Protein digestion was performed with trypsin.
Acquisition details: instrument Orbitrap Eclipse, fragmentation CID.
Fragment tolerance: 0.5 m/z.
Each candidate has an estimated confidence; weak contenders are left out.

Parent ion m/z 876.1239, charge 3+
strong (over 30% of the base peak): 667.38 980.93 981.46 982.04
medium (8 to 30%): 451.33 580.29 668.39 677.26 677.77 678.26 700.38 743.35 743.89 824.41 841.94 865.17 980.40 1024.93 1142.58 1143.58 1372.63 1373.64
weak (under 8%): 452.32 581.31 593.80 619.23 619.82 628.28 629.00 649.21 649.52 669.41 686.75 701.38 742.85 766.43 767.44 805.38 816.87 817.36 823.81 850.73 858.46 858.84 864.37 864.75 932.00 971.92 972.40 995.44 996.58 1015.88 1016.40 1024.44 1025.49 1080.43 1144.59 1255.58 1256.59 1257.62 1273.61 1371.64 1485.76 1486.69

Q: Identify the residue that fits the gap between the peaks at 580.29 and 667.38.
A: The difference is 87.09, which corresponds to serine (S), residue mass 87.03.

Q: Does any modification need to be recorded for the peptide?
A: Yes. What should be reported: a TMTpro tag on the N-terminus and a TMTpro tag on K18.

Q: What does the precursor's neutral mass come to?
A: Result 2625.350 Da; calc: (m/z − 1.00728) × 3.

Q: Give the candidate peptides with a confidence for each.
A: (+304.21)-FTFPGDDTSVIFDNVSEK(+304.21) (99%)

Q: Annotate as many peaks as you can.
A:
451.33  y1+
580.29  y2+
581.31  y2+ isotope
667.38  y3+
668.39  y3+ isotope
678.26  y9++
700.38  b3+
743.35  b11++
766.43  y4+
865.17  b13-H2O++
980.93  b15++
995.44  y6+
1142.58  y7+
1255.58  y8+
1371.64  b10+

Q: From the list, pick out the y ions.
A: y1, y2, y3, y4, y6, y7, y8 and y9.

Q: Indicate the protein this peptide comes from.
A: Alpha-1,2-mannosidase (KY5_6162c, A0A291QH95), residues 526 to 543.

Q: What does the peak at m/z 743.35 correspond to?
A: Ion b11++ is the peak at m/z 743.35: the first 11 residues (FTFPGDDTSVI), charge 2+.